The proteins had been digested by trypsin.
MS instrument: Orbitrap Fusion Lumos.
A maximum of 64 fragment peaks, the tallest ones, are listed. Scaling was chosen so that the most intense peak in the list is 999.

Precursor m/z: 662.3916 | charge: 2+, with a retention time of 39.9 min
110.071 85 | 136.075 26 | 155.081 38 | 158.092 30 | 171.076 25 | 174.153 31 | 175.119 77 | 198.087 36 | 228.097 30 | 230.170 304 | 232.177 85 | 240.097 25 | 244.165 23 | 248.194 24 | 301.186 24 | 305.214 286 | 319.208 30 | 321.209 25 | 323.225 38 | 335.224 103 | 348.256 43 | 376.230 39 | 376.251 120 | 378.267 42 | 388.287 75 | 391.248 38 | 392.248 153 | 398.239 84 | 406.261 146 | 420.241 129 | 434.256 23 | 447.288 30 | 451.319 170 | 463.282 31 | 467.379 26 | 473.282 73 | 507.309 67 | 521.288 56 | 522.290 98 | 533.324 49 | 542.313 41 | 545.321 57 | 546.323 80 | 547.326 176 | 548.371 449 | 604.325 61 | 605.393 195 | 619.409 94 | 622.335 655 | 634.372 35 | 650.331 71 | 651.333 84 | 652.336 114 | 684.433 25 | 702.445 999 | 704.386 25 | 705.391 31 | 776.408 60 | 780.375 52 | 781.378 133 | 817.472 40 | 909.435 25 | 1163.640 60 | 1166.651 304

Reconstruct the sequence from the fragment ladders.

Precursor neutral mass is 1322.769 Da (m/z 662.3916, charge state 2+).

Here is the y series, read from the C-terminus and starting from water plus a proton (19.018):
y1 451.319: +432.301 = K(+304.21)
y2 548.371: +97.052 = P
y3 605.393: +57.022 = G
y4 702.445: +97.052 = P
y5 817.472: +115.027 = D
MH+ minus the last y ion: 506.30 = a gap that may be A + M, or T + T, after taking off the terminal +304.21 (this step gives no order)

The b series goes from the N-terminus, and its starting value is a proton (1.007):
b1 406.261: +405.254 = T with the terminal +304.21
b2 507.309: +101.048 = T
b3 622.335: +115.026 = D
b5 776.408: +154.073 = a gap that may be G + P (this step gives no order)
Whole peptide (MH+, less water) minus the last b ion: 529.36 = a gap that may be K(+304.21) + P (this step gives no order)

The matched sequence, [+304.2071]-TTDPGPK[+304.2071], has a theoretical mass of 1322.769 Da.

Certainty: 99%
Fragment ions: internal PG = 155.081, cleaved tag = 305.214, a1 = 378.267, b1 = 406.261, y1 = 451.319, b2 = 507.309, y2 = 548.371, b3-H2O = 604.325, y3 = 605.393, b3 = 622.335, y4-H2O = 684.433, y4 = 702.445, b5 = 776.408, y5 = 817.472